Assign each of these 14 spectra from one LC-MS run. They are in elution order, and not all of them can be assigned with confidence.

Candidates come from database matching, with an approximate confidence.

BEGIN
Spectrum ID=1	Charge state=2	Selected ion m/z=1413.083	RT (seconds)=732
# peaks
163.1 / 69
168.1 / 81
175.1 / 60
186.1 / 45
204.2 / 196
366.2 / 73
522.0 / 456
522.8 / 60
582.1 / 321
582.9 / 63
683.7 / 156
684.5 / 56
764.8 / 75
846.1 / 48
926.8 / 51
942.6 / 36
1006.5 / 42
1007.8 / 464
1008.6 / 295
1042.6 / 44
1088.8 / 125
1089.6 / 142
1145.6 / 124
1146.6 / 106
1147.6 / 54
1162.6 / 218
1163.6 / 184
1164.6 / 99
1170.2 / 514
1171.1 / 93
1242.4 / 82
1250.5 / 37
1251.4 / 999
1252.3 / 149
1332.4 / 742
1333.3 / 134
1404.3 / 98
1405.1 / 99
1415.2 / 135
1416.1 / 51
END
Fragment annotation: no ion series assigned
Candidate sequences: no reliable match

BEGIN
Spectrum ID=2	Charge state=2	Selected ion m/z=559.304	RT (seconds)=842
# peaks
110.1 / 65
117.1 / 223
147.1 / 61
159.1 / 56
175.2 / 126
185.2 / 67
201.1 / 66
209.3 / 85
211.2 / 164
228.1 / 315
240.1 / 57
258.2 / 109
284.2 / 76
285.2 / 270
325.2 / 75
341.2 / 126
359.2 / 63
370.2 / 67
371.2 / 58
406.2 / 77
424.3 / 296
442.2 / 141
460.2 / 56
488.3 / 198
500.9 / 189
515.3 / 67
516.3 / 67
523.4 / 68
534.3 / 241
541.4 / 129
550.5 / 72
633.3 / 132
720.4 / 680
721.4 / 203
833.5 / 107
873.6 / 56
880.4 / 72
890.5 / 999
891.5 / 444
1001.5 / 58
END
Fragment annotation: y1 (175.2), y5 (534.3), y6 (633.3), y7 (720.4), y8 (833.5), y9 (890.5), b2 (228.1), b3 (285.2), y5-H2O (516.3), y10-NH3 (1001.5), y10-H2O^2+ (500.9), b2-NH3 (211.2), a4 (370.2), prec-H2O^2+ (550.5), y7 iso1 (721.4), y9 iso1 (891.5)
Candidate sequences:
  VQGISVSNSAR	98%
Molecular formula: C45H80N16O17
Monoisotopic mass: 1116.5887 Da
Matched intensity: 64%

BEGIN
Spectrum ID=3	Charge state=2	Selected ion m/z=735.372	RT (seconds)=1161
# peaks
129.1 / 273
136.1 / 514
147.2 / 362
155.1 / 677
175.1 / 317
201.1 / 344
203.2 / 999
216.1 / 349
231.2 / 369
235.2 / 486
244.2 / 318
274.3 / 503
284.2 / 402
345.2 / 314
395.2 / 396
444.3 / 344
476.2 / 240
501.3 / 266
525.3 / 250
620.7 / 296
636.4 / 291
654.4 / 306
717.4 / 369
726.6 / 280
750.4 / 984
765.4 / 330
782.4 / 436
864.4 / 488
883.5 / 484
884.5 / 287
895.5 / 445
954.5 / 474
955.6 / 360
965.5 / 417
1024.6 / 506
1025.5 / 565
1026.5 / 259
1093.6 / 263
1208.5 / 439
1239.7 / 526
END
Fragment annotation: y1 (147.2), y2 (284.2), y4 (525.3), y5 (654.4), y6 (782.4), y7 (895.5), y8 (1024.6), y10 (1239.7), y10^2+ (620.7), b2 (231.2), y1-H2O (129.1), y5-H2O (636.4), a2 (203.2), prec-H2O^2+ (726.6)
Candidate sequences:
  VMSQEIQEQLHK	95%
Molecular formula: C62H104N18O21S
Monoisotopic mass: 1468.7344 Da
Matched intensity: 35%

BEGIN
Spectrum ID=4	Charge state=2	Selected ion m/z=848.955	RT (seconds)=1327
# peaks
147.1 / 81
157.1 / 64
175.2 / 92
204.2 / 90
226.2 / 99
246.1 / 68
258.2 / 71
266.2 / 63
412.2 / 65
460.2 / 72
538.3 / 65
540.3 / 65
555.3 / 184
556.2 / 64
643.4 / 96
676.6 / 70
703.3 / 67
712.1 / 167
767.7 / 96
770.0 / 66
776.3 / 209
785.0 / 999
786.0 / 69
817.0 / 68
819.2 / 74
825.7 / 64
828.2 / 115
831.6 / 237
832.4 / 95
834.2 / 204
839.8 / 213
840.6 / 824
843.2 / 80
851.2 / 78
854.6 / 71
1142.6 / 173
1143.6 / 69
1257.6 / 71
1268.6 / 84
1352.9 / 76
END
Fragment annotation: y1 (147.1), y4 (540.3), y8 (1142.6), y9 (1257.6), b5 (555.3), b7 (854.6), b10^2+ (643.4), b11^2+ (712.1), b12^2+ (776.3), y2-NH3 (258.2), b3-H2O (266.2), b5-NH3 (538.3), b10-NH3 (1268.6), a2 (157.1), prec-H2O^2+ (839.8), b5 iso1 (556.2), y8 iso1 (1143.6)
Candidate sequences:
  SPVRDWLFRQHQK	95%
Molecular formula: C77H117N25O19
Monoisotopic mass: 1695.8958 Da
Matched intensity: 32%

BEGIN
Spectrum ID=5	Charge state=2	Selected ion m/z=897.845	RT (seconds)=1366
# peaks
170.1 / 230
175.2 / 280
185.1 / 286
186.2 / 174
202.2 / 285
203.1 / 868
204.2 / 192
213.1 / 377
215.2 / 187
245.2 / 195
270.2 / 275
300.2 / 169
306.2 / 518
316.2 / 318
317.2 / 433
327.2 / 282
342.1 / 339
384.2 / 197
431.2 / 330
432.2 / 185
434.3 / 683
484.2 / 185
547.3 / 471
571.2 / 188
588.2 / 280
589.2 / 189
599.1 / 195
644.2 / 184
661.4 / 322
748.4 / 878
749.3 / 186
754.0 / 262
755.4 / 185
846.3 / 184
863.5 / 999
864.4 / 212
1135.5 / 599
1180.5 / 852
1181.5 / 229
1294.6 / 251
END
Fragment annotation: no ion series assigned
Candidate sequences: no confident match

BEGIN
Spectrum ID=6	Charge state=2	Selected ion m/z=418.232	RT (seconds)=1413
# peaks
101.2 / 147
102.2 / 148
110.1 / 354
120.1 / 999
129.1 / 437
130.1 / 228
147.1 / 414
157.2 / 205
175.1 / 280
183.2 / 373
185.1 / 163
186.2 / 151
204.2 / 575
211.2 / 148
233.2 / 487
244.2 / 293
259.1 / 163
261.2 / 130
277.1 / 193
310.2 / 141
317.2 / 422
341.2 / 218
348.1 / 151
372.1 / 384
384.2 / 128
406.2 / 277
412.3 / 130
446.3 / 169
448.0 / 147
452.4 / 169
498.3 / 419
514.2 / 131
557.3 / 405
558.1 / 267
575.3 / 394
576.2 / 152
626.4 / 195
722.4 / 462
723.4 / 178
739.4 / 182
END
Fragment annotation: y1 (147.1), y2 (204.2), y3 (317.2), y4 (446.3), y5 (575.3), y6 (722.4), b2 (261.2), y1-H2O (129.1), b3-H2O (372.1), a2 (233.2), imm. F (120.1), y5 iso1 (576.2), y6 iso1 (723.4)
Candidate sequences:
  LFEELGK	98%
Molecular formula: C39H62N8O12
Monoisotopic mass: 834.4487 Da
Matched intensity: 47%

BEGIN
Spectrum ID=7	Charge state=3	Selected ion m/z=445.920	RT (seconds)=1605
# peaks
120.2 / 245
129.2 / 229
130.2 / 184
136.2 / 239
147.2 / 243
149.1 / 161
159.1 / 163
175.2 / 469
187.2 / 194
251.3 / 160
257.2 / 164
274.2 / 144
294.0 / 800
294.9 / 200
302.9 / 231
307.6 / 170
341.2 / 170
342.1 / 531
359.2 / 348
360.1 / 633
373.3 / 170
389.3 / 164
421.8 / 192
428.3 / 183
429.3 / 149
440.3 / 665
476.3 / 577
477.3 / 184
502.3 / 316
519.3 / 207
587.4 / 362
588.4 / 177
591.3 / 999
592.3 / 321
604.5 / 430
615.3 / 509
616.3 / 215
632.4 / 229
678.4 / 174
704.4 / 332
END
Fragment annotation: no ion series assigned
Candidate sequences: unassigned

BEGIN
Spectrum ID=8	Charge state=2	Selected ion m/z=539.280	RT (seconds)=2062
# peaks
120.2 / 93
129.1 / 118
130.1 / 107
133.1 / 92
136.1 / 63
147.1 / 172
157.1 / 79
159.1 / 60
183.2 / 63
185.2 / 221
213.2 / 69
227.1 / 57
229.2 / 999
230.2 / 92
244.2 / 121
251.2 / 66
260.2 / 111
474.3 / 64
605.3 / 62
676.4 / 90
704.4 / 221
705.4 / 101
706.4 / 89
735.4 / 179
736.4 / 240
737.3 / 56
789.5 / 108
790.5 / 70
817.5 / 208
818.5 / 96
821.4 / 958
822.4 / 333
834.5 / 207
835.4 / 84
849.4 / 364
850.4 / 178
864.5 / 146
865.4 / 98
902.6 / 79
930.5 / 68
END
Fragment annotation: no ion series assigned
Candidate sequences: none found

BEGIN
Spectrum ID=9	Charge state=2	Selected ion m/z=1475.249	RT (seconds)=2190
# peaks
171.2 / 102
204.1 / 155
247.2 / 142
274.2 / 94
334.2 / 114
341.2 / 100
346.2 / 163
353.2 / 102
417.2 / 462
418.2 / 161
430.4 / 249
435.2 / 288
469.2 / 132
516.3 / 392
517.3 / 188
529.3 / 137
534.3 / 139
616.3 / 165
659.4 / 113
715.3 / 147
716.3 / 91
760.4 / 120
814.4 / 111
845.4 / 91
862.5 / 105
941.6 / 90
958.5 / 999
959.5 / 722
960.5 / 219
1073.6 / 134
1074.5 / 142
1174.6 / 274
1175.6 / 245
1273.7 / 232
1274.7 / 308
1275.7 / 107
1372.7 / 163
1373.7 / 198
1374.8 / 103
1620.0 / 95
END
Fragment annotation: no ion series assigned
Candidate sequences: unidentified

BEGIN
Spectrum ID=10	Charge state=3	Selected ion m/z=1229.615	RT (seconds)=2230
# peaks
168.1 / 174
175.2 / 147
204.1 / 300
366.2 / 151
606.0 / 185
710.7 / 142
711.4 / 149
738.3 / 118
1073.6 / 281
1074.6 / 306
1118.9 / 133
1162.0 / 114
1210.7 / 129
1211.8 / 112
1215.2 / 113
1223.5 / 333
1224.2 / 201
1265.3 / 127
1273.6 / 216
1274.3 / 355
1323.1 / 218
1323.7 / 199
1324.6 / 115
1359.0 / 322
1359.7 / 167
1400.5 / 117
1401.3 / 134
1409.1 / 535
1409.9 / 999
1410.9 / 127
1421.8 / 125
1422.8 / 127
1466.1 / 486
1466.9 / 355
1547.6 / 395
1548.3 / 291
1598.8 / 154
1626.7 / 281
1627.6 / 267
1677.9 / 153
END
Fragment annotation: no ion series assigned
Candidate sequences: unidentified

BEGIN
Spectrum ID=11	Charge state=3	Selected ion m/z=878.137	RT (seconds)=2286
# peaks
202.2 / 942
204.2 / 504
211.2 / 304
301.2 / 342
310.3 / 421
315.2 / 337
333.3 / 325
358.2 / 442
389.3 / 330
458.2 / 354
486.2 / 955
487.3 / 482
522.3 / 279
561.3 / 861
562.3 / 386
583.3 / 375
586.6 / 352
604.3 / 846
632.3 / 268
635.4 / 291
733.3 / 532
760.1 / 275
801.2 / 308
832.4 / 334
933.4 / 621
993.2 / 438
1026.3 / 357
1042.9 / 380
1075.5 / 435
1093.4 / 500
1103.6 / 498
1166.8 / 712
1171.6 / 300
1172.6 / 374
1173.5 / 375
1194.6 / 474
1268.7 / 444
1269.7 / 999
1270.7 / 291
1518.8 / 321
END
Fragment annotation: y6 (604.3), y7 (733.3), y8 (832.4), y9 (933.4), y11 (1103.6), y21^2+ (993.2), y22^2+ (1042.9), y23^2+ (1093.4), y24^2+ (1166.8), b2 (202.2), b3 (301.2), b10-H2O^2+ (522.3), b12-H2O (1171.6), b12-NH3 (1172.6)
Candidate sequences:
  SNVFTVVTRGAGIGGLGITVEGPSESK	90%
Molecular formula: C114H190N32O39
Monoisotopic mass: 2631.3868 Da
Matched intensity: 39%

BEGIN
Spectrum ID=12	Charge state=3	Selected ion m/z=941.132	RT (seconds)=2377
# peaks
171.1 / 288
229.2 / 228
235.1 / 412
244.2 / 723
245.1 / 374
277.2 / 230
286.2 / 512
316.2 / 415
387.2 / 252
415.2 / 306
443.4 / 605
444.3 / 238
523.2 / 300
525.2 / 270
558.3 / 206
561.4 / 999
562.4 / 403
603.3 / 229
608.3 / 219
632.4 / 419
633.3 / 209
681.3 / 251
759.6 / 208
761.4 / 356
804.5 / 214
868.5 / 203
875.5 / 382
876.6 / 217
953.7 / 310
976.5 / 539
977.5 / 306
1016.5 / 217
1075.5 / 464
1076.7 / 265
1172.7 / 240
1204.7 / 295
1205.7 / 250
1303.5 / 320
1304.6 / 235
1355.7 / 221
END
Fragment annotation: y5 (561.4), y6 (632.4), y8 (875.5), y9 (976.5), y10 (1075.5), y11 (1204.7), b2 (171.1), b3 (286.2), b12 (1355.7), y2-NH3 (229.2), b4-H2O (415.2), b7 or y7 (761.4), y8 iso1 (876.6), y9 iso1 (977.5), y10 iso1 (1076.7), y11 iso1 (1205.7)
Candidate sequences:
  GLDFEAQDQHTLYVEVTNEAPFAVK	99%
Molecular formula: C127H189N31O42
Monoisotopic mass: 2820.3606 Da
Matched intensity: 45%

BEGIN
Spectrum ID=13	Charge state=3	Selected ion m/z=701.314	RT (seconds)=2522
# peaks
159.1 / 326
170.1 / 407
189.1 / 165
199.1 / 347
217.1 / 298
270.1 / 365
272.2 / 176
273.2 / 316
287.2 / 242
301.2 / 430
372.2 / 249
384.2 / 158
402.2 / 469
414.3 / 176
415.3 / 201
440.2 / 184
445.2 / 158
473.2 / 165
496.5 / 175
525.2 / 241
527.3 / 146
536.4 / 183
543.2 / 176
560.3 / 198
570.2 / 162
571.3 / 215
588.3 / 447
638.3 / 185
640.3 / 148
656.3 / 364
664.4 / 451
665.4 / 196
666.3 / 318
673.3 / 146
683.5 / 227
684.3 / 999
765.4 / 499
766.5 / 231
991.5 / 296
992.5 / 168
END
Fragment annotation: no ion series assigned
Candidate sequences: no reliable match

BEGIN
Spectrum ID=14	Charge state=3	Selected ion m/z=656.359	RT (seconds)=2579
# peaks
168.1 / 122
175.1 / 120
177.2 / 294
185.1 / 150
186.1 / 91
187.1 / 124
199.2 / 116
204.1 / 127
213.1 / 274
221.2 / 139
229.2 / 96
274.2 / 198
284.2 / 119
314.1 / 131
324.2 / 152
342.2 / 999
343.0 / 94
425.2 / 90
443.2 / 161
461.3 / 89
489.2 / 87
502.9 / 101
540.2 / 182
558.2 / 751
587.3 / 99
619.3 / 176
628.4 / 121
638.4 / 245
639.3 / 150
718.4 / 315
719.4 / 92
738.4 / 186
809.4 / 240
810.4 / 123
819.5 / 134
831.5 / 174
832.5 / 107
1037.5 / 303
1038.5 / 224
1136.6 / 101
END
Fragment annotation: y2 (284.2), y5 (619.3), y6 (718.4), y7 (831.5), b6 (738.4), b7 (809.4), b9 (1037.5), b10 (1136.6), y6 iso1 (719.4), b7 iso1 (810.4), y7 iso1 (832.5), b9 iso1 (1038.5)
Candidate sequences:
  [Acetyl]-ARPLEEALDVIVSTFHK	95%
Molecular formula: C89H143N23O27
Monoisotopic mass: 1966.0524 Da
Matched intensity: 28%

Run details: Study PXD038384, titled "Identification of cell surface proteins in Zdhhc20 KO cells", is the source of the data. The sample was taken from Mus musculus. ZDHHC20, a palmitoyl transferase found in an shRNA screen to promote the metastatic outgrowth of pancreatic cancer cells, was knocked out by CRISPR/Cas9 in mouse pancreatic cancer cells. The cell surface proteome of the knockout cells was compared with that of the parental cells. Sample details: material: pancreatic cancer cells; genotype: wild type (parental); extract: cell surface biotinylation enrichment. The sample was digested using trypsin. Acquired on Orbitrap Fusion Lumos with HCD. The fragment scans are low resolution (about ±0.5 m/z).